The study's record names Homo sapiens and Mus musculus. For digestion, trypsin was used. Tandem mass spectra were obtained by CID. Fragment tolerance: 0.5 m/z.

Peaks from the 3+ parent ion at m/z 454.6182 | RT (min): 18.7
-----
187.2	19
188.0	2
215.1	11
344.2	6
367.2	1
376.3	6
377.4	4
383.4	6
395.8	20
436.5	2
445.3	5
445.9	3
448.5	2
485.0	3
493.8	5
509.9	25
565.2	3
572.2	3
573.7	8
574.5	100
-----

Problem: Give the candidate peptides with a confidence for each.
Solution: TIELDGK[TMT6plex]K[TMT6plex]
Est. probability: 99%

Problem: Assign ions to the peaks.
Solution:
574.5 → y6^2
509.9 → y5^2
395.8 → y3^2
187.2 → a2
215.1 → b2
376.3 → y1
344.2 → b3
383.4 → y6^3
493.8 → b7^2
572.2 → b5